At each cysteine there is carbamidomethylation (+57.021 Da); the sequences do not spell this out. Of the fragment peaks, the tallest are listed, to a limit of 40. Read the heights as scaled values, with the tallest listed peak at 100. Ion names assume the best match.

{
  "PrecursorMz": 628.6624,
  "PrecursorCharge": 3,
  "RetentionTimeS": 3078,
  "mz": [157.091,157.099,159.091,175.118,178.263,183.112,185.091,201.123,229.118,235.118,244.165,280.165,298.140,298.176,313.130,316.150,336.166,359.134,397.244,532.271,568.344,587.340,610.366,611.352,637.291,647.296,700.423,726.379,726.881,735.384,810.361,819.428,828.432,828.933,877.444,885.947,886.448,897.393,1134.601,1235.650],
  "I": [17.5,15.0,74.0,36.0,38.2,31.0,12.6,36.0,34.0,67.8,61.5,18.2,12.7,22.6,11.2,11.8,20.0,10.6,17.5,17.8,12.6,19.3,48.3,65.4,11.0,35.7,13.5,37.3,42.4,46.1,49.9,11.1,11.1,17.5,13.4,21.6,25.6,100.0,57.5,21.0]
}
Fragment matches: 244.165 (y2 +PK), 587.340 (y5 +ETL), 700.423 (y6 +I), 1134.601 (y10), 1235.650 (y11 +T), 735.384 (y13++ +PH), 828.432 (y15++ +SV), 885.947 (y16++ +D), 229.118 (b2 +LD), 316.150 (b3 +S), 726.379 (y13-H2O++), 819.428 (y15-H2O++), 298.140 (b3-H2O), 201.123 (a2), 336.166 (int(PHT)), 726.881 (y13-H2O++ isotope), 828.933 (y15++ isotope), 886.448 (y16++ isotope)
Matches: {"LDSVPHTPSSYIETLPK": "99%"}
PTMs: none
Precursor mass error: -1.2 ppm
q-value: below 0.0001
Measured neutral mass: 1882.965 Da
Order not shown by the fragments: P5-H6, P8-Y11, E13-L15, P16-K17

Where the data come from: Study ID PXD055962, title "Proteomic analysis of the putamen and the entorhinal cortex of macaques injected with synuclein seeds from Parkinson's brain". Experimental condition: organism: Papio (baboon). Protease for the digest: trypsin. Mass spectrometer Orbitrap Fusion Lumos, fragmentation HCD.